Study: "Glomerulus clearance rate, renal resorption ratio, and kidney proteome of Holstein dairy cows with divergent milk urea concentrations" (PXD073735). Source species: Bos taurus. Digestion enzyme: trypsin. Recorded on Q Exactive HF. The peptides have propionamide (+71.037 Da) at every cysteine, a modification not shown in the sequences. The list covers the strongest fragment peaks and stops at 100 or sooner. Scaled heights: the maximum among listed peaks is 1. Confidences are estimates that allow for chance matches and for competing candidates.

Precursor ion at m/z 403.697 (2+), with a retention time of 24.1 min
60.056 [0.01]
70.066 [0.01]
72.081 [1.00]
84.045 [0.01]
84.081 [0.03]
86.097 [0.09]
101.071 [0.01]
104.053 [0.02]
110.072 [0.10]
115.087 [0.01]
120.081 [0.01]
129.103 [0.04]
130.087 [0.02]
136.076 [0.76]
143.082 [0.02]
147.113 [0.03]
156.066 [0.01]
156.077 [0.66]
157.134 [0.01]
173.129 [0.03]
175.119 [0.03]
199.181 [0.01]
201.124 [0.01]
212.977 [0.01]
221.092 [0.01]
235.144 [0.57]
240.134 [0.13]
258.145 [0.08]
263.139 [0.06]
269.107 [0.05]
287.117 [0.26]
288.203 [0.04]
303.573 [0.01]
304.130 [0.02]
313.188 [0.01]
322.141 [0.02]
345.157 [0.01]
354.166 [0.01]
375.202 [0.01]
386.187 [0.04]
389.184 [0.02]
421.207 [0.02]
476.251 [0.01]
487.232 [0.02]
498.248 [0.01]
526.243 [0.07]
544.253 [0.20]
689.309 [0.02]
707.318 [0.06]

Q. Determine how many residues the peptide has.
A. Residues: 7.

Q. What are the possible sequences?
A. VYGTVMH
Certainty: confident, 99%

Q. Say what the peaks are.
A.
ion	m/z
imm. V	72.081
imm. M	104.053
imm. H	110.072
imm. Y	136.076
y1	156.077
internal TV-CO	173.129
internal TV	201.124
internal YG	221.092
a2	235.144
internal GTV-H2O	240.134
internal GTV	258.145
b2	263.139
y2-H2O	269.107
y2	287.117
internal YGT-H2O	304.130
internal YGT	322.141
y6-H2O²⁺	345.157
y6²⁺	354.166
y3	386.187
internal GTVM	389.184
b4	421.207
y4	487.232
y5-H2O	526.243
y5	544.253
y6-H2O	689.309
y6	707.318

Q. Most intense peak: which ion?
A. The peak at m/z 72.081 is imm. V: the immonium ion of valine.